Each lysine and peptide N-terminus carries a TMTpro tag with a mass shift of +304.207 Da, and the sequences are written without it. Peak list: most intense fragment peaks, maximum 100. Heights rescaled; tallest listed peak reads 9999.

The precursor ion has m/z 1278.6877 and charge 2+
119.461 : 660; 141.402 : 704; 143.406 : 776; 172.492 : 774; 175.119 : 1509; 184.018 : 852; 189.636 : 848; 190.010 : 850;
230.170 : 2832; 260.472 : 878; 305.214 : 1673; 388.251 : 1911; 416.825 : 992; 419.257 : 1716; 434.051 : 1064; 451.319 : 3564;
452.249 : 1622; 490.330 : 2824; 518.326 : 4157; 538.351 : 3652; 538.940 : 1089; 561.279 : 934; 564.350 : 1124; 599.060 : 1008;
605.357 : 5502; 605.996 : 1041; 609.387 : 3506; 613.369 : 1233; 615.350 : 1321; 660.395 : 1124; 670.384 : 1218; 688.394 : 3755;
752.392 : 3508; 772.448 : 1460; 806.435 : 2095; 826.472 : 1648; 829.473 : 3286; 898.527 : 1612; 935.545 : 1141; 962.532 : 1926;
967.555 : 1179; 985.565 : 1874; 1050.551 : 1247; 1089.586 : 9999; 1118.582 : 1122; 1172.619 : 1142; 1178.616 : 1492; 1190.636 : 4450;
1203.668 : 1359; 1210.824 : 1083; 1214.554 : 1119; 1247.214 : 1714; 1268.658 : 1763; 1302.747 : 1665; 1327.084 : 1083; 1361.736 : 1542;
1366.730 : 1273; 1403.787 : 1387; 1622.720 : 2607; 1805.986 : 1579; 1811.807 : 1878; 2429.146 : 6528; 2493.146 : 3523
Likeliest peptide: GGVSM[Oxidation]PLSFAVTPYGYASK
Posterior probability: 99%
Close rivals: n/a
Molecular formula: C105[13C]14H184N22[15N]4O33S; Calculated monoisotopic mass: 2555.3591 Da; Matched intensity: 53%; Backbone bonds with an ion: 12 of 18; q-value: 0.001; Protein match: Myomesin-1 (Myom1, Q62234); Protein positions: 364-382; Order not fixed by the main ion series: G1-G2, P6-L7, S8-V11, P13-Y14
Labelled peaks:
305.214 intact tag
419.257 b2
451.319 y1
490.330 a3
518.326 b3
538.351 y2
605.357 b4
609.387 y3
615.350 internal PLSFAV
688.394 b5-CH4SO
752.392 b5
772.448 y4
829.473 y5
898.527 b7-CH4SO
962.532 b7
985.565 b8-CH4SO
1089.586 y7
1172.619 y8-H2O
1178.616 b9-H2O
1190.636 y8
1203.668 b10-CH4SO
1366.730 b11
1403.787 b12-CH4SO

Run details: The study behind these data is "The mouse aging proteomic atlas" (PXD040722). The material is from Mus musculus. Sample details: strain: C57BL/6J; genotype: wild type; mixed in run: ages 6, 15, 24 and 30 months. Proteins were proteolysed with trypsin. The spectra were recorded on Orbitrap Fusion Lumos.